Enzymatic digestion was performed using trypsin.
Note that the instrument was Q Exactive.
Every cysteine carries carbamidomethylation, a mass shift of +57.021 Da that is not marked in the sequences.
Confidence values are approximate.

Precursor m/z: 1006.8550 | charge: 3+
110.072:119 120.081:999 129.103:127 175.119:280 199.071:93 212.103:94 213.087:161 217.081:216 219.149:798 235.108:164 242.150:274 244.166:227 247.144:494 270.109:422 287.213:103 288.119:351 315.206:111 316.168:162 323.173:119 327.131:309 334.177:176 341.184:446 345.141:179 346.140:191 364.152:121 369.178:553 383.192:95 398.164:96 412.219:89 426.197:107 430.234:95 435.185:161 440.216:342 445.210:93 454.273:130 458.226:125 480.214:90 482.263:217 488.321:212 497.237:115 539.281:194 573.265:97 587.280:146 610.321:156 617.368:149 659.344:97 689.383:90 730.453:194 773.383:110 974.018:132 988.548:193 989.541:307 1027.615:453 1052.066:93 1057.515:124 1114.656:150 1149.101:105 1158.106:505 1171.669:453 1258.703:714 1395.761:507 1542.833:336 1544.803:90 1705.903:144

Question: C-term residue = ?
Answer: R = arginine.

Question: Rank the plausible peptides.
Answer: VFSEAGLPDGVIQYFHSGSPTVIETIVR
P(correct): 99%
Lower-ranked matches: none close

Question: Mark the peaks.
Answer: {"175.119": "y1", "488.321": "y4", "617.368": "y5", "730.453": "y6", "1027.615": "y9", "1114.656": "y10", "1171.669": "y11", "1258.703": "y12", "1395.761": "y13", "1542.833": "y14", "1705.903": "y15", "974.018": "y17 2+", "1052.066": "y19 2+", "1158.106": "y21 2+", "247.144": "b2", "334.177": "b3", "689.383": "y13-H2O 2+", "1149.101": "y21-H2O 2+", "316.168": "b3-H2O", "445.210": "b4-H2O", "573.265": "b6-H2O", "219.149": "a2", "199.071": "int(SE-H2O)", "213.087": "int(PD)", "217.081": "int(SE)", "235.108": "int(FS)", "242.150": "int(IQ)", "270.109": "int(PDG)", "288.119": "int(SEA)", "345.141": "int(SEAG)", "346.140": "int(FSE-H2O)", "364.152": "int(FSE)", "369.178": "int(PDGV)", "383.192": "int(GLPD)", "435.185": "int(FSEA)", "482.263": "int(PDGVI)", "610.321": "int(PDGVIQ)", "110.072": "immonium H", "120.081": "immonium F"}